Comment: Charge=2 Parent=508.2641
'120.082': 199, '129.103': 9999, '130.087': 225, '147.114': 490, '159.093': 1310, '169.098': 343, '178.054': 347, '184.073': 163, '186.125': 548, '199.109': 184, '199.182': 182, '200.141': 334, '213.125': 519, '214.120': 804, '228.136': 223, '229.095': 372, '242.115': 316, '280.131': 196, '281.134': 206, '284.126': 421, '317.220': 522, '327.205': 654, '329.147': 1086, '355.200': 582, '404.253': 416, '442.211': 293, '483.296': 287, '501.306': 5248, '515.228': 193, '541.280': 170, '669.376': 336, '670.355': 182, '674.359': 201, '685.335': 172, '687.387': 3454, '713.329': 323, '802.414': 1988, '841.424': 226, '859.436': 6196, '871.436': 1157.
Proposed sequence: (+57.02)-VGDWPSGIK
Match confidence: 85%
Next best: anything else (15%)
Theoretical neutral mass: 1014.5134 Da; Intensity explained: 84%; Backbone bonds with an ion: 7 of 8; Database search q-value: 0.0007; Measured neutral mass: 1014.514 Da; Residues whose order the peaks leave open: G7-I8
Peak labels:
147.114: y1
317.220: y3
404.253: y4
501.306: y5
687.387: y6
802.414: y7
859.436: y8
214.120: b2
329.147: b3
515.228: b4
130.087: y1-NH3
483.296: y5-H2O
669.376: y6-H2O
670.355: y6-NH3
841.424: y8-H2O
129.103: a1
186.125: a2
242.115: int(PSG)
355.200: int(PSGI)
159.093: imm W

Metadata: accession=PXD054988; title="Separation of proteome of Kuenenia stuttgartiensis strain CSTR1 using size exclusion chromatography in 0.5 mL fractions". The biological source of the sample is Candidatus Kuenenia stuttgartensis. Experimental condition: run type: fraction series; strain: CSTR1; material: cell extract; extract: size exclusion fraction F17 (0.5 mL); fraction: F17. Proteins were subjected to digestion with trypsin. Fragmentation by HCD; spectra measured on Orbitrap Fusion.